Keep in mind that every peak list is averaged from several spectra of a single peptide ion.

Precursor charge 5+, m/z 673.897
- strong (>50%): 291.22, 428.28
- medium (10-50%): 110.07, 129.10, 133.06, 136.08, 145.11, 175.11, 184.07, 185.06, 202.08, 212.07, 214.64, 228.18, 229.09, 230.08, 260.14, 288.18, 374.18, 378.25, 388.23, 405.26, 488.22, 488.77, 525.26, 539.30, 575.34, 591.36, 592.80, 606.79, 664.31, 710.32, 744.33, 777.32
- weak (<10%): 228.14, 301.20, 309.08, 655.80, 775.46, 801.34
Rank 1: [+144.1021]-DNNSSDK[+144.1021]YDC[+57.0215]NDDDNNNTSNSLFHK[+144.1021]
Estimated confidence: 99%
Modified residues: an iTRAQ 4-plex tag on the N-terminus, an iTRAQ 4-plex tag on K7, carbamidomethylation on C10 and an iTRAQ 4-plex tag on K25
Elemental formula: C127[13C]9H205N40[15N]3O55S
Monoisotopic mass: 3364.4500 Da
Bond coverage: 15 of 24
Ion assignments: {"291.22": "y1", "428.28": "y2", "214.64": "y2++", "575.34": "y3", "288.18": "y3++", "775.46": "y5", "388.23": "y5++", "488.77": "y7++", "539.30": "y8++", "260.14": "b1", "374.18": "b2", "488.22": "b3", "777.32": "b6", "525.26": "b7++", "606.79": "b8++", "664.31": "b9++", "744.33": "b10++", "801.34": "b11++", "655.80": "b9-NH3++", "184.07": "int(NS-H2O)", "202.08": "int(NS)", "229.09": "int(NN)", "230.08": "int(ND)", "110.07": "Imm-H", "136.08": "Imm-Y", "145.11": "whole tag"}

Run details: This sample is of Plasmodium falciparum origin. Spectra were acquired by HCD fragmentation.